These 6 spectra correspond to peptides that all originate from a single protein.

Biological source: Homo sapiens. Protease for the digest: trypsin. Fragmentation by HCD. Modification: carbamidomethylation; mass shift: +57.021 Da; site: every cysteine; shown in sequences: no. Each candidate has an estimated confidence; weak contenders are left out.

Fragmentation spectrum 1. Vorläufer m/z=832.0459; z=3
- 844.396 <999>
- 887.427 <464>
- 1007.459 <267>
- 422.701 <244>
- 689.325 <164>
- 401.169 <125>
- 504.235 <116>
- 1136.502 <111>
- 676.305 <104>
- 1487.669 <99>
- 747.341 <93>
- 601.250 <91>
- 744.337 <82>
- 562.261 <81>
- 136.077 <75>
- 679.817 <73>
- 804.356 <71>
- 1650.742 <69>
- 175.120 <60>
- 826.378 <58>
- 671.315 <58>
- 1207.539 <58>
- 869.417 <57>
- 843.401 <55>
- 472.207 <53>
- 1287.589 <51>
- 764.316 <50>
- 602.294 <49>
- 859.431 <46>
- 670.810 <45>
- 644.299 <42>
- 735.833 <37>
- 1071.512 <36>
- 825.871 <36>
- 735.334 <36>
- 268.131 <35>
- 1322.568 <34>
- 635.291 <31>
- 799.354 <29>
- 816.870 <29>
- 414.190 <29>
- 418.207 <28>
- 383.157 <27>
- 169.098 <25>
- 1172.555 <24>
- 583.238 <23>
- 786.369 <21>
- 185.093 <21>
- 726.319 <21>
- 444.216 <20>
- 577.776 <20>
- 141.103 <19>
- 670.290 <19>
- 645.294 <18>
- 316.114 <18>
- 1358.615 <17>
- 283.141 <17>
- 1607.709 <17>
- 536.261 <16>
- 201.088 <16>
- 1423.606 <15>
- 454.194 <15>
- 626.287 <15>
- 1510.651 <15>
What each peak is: y1 (175.120); y4 (418.207); y6 (562.261); y7 (676.305); y8 (747.341); y9 (844.396); y9^2 (422.701); y10 (1007.459); y10^2 (504.235); y11 (1136.502); y12 (1207.539); y13 (1322.568); y14 (1423.606); y15 (1510.651); y16 (1607.709); y16^2 (804.356); b6 (602.294); b7 (689.325); b9 (887.427); b9^2 (444.216); b11 (1071.512); b11^2 (536.261); b12 (1172.555); b13 (1287.589); b13^2 (644.299); b14 (1358.615); b14^2 (679.817); b15 (1487.669); b15^2 (744.337); b16 (1650.742); b16^2 (825.871); y9-NH3^2 (414.190); b7-H2O (671.315); b9-H2O (869.417); b12-H2O^2 (577.776); b13-H2O^2 (635.291); b14-H2O^2 (670.810); b15-H2O^2 (735.334); b16-H2O^2 (816.870); a9 (859.431); prec-NH3^3 (826.378); int(PA-CO) (141.103); int(PA) (169.098); int(SP) (185.093); int(AE) (201.088); int(PAN) (283.141); int(DAE) (316.114); int(PSTD) (401.169); int(PSTDA) (472.207); int(PSTDAE) (601.250); imm. Y (136.077); b15-H2O^2 13C (735.833)
What it could be:
1. TSARDASPTPSTDAEYPANGSGADR: confident, 99%

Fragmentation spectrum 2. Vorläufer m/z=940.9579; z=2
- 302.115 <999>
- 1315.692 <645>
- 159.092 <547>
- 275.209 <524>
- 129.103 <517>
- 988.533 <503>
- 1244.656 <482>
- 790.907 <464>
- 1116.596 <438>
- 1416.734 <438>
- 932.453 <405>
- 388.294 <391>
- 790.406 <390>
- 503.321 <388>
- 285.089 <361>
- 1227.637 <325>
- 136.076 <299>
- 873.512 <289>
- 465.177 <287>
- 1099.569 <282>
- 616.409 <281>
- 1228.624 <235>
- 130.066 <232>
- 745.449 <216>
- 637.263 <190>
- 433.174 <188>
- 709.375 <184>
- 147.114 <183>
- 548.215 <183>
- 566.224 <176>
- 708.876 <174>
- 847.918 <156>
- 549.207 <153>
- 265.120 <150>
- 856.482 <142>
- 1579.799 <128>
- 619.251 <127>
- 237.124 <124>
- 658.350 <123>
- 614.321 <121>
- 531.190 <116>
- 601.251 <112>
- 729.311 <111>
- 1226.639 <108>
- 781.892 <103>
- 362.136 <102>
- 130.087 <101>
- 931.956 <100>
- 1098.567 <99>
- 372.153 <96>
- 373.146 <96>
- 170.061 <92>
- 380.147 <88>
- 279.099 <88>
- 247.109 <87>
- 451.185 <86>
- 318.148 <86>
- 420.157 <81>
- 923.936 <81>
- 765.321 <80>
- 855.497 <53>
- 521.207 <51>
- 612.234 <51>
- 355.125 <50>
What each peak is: y1 (147.114); y2 (275.209); y3 (388.294); y4 (503.321); y5 (616.409); y6 (745.449); y7 (873.512); y8 (988.533); y9 (1116.596); y10 (1244.656); y11 (1315.692); y11^2 (658.350); y12 (1416.734); y12^2 (708.876); y13 (1579.799); y13^2 (790.406); y14^2 (847.918); b2 (302.115); b3 (465.177); b4 (566.224); b5 (637.263); b6 (765.321); y1-H2O (129.103); y1-NH3 (130.087); y7-H2O (855.497); y7-NH3 (856.482); y9-NH3 (1099.569); y10-H2O (1226.639); y10-NH3 (1227.637); y10-NH3^2 (614.321); y13-NH3^2 (781.892); b4-H2O (548.215); b5-H2O (619.251); prec-H2O^2 (931.956); prec-NH3^2 (932.453); int(YT-CO) (237.124); int(YT-H2O) (247.109); int(YT) (265.120); int(DY) (279.099); int(DYT-H2O) (362.136); int(QQD) (372.153); int(DYT) (380.147); int(DYTA) (451.185); imm. Y (136.076); imm. W (159.092); y12^2 13C (709.375); y13^2 13C (790.907)
What it could be:
1. WDYTAQQDQELDIKK: confident, 99%

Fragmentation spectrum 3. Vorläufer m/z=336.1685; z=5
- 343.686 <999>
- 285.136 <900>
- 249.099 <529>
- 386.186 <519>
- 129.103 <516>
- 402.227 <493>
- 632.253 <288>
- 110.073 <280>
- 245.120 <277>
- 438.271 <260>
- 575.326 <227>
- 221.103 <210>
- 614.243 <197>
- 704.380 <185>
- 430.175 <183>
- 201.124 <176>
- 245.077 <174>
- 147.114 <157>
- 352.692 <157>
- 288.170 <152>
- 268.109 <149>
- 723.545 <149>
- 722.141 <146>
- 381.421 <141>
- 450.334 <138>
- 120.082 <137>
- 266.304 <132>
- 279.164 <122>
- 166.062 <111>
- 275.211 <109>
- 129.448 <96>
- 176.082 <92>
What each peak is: y1 (147.114); y2 (275.211); y3 (438.271); y4 (575.326); y4^2 (288.170); y5 (704.380); y5^2 (352.692); y6^2 (402.227); b2 (285.136); b3 (386.186); b5 (632.253); y1-H2O (129.103); y5-H2O^2 (343.686); b5-H2O (614.243); int(DE) (245.077); int(EHY) (430.175); imm. H (110.073); imm. F (120.082)
What it could be:
1. FHTMDELVEHYKK: confident, 99%

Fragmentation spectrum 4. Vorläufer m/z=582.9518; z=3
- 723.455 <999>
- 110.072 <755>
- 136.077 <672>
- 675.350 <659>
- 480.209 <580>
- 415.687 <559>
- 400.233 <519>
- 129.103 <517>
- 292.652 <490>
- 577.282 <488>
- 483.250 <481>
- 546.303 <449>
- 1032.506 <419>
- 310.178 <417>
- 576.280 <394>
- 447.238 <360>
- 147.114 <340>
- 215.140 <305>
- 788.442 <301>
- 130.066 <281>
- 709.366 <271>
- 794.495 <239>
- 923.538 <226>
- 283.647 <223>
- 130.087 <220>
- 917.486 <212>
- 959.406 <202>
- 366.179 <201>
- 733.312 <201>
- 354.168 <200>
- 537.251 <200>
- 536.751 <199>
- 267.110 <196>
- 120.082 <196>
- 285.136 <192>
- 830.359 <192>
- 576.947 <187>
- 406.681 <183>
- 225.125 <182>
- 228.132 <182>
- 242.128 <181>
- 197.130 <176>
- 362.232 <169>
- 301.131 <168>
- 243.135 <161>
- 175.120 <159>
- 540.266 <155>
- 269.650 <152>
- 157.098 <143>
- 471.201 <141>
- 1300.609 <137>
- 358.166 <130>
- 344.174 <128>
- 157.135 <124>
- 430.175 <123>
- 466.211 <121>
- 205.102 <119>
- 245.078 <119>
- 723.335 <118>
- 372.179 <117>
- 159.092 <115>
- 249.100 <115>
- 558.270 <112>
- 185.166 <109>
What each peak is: y1 (147.114); y2 (310.178); y3 (447.238); y4 (576.280); y5 (675.350); y6 (788.442); y7 (917.486); y8 (1032.506); b3 (483.250); b3^2 (242.128); b4^2 (292.652); b6 (830.359); b6^2 (415.687); b7 (959.406); b7^2 (480.209); b8^2 (536.751); b10 (1300.609); y1-H2O (129.103); y1-NH3 (130.087); y4-H2O (558.270); b4-H2O^2 (283.647); b6-H2O^2 (406.681); b7-H2O^2 (471.201); prec-H2O^3 (576.947); int(EL-CO) (215.140); int(EL-H2O) (225.125); int(EL) (243.135); int(DE) (245.078); int(EH-H2O) (249.100); int(EH) (267.110); int(FH) (285.136); int(HY) (301.131); int(DEL) (358.166); int(VEH) (366.179); int(EHY) (430.175); imm. H (110.072); imm. F (120.082); imm. Y (136.077); b8^2 13C (537.251)
What it could be:
1. [Acetyl]-RFHTMDELVEHYK: confident, 99%

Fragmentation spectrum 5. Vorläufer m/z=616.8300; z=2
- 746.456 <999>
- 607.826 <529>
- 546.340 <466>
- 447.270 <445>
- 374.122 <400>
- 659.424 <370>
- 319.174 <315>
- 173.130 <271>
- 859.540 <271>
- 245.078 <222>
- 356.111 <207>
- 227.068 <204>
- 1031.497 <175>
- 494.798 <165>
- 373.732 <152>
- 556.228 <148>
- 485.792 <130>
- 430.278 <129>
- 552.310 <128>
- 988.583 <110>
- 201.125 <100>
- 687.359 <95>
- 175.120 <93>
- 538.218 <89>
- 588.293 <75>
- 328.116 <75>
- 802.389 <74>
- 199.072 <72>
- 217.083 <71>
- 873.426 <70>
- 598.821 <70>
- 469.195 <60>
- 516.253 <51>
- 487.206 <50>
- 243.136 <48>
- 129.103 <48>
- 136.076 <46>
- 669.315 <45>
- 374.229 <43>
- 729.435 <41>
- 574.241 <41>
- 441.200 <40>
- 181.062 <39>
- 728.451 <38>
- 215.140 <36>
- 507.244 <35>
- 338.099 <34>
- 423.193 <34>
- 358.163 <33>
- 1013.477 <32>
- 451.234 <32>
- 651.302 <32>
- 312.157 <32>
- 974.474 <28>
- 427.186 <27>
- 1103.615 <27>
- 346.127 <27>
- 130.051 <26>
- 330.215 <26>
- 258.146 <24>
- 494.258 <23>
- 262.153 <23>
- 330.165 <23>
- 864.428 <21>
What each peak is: y1 (175.120); y2 (262.153); y3 (319.174); y4 (447.270); y5 (546.340); y6 (659.424); y6^2 (330.215); y7 (746.456); y7^2 (373.732); y8 (859.540); y8^2 (430.278); y9 (988.583); y9^2 (494.798); y10 (1103.615); y10^2 (552.310); b2 (245.078); b3 (374.122); b4 (487.206); b5 (574.241); y7-H2O (728.451); y7-NH3 (729.435); y9-H2O^2 (485.792); b2-H2O (227.068); b3-H2O (356.111); b4-H2O (469.195); b5-H2O (556.228); b6-H2O (669.315); a2 (217.083); a3 (346.127); prec-H2O^2 (607.826); int(LS-CO) (173.130); int(LS) (201.125); int(EL-CO) (215.140); int(EL) (243.136); int(DEL) (358.163)
What it could be:
1. EDELSLVKGSR: confident, 99%

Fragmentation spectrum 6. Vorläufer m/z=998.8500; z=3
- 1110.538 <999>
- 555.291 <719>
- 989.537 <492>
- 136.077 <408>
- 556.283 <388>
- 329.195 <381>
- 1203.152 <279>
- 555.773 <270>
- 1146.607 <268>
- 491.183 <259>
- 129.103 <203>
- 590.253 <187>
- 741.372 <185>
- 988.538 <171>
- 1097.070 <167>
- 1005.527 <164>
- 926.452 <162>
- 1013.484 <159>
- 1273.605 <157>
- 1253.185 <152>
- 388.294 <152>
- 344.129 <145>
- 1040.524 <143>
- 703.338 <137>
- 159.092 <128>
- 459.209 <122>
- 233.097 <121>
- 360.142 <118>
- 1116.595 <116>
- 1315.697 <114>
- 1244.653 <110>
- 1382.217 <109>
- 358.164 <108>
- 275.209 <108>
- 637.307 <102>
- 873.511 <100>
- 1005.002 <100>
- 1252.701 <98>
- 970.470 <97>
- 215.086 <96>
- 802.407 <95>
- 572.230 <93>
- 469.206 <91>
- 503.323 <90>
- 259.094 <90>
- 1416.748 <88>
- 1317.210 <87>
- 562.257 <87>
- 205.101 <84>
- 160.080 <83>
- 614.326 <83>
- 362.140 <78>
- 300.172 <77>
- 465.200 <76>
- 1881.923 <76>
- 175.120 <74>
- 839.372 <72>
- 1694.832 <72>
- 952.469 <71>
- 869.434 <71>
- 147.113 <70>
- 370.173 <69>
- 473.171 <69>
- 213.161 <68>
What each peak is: y1 (147.113); y2 (275.209); y3 (388.294); y4 (503.323); y7 (873.511); y8 (988.538); y9 (1116.595); y10 (1244.653); y11 (1315.697); y12 (1416.748); y14 (1694.832); y16^2 (1005.002); y17^2 (1040.524); y18^2 (1097.070); y19^2 (1146.607); y20^2 (1203.152); y22^2 (1317.210); b2 (233.097); b3 (362.140); b4 (491.183); b5 (590.253); b6 (703.338); b7 (802.407); y1-H2O (129.103); b2-H2O (215.086); b3-H2O (344.129); b4-H2O (473.171); a2 (205.101); a5 (562.257); int(VI) (213.161); int(EE) (259.094); int(EEV) (358.164); int(TEE) (360.142); int(TEEV) (459.209); imm. Y (136.077); imm. W (159.092)
What it could be:
1. MTEEVIVIAKWDYTAQQDQELDIKK: confident, 99%

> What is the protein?
Cytoplasmic protein NCK2 (NCK2, O43639).

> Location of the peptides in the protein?
MTEEVIVIAKWDYTAQQDQELDIKK (1-25), WDYTAQQDQELDIKK (11-25), TSARDASPTPSTDAEYPANGSGADR (84-108), EDELSLVKGSR (127-137), RFHTMDELVEHYK (348-360), FHTMDELVEHYKK (349-361).

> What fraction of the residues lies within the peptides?
75/380 residues (20%).